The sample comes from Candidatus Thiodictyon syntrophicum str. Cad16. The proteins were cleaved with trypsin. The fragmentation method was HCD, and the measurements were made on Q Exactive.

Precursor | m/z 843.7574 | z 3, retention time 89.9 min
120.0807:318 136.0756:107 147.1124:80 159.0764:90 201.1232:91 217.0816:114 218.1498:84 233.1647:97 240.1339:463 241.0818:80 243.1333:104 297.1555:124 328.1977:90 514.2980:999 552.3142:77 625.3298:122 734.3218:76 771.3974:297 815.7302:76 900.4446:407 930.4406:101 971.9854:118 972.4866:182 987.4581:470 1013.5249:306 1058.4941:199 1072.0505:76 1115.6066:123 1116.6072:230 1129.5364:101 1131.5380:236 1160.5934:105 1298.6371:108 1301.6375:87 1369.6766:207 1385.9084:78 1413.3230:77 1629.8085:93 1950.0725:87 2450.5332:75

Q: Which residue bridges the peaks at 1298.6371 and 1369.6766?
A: A residue mass of 71.0371, that of alanine (A), matches the observed gap of 71.0395.

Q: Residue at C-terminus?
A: K = lysine.

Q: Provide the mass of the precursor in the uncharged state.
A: Neutral mass: 2528.250 Da; formula: (m/z − 1.00728) × 3.

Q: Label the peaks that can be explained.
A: {"y1+ +K": 147.1124, "y2+ +A": 218.1498, "y5+ +PAQ": 514.2980, "y7+ +EQ": 771.3974, "y8+ +E": 900.4446, "y9+ +L": 1013.5249, "y10+ +F": 1160.5934, "y17++": 971.9854, "y19++ +SL": 1072.0505, "b2+ +AS": 159.0764, "b12+": 1298.6371, "b13+ +A": 1369.6766, "y2-NH3+": 201.1232, "y3-H2O+": 328.1977, "y6-NH3+": 625.3298, "b3-H2O+": 240.1339, "int. ES": 217.0816, "int. LE": 243.1333, "int. QPA": 297.1555, "F immonium": 120.0807, "y17++ 13C": 972.4866}

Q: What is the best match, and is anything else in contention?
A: ASVESLVVDHFNAFLEEQPAQAK (0.99)

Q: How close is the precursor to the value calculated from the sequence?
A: theoretical_mz=843.7588; error=-1.7 ppm.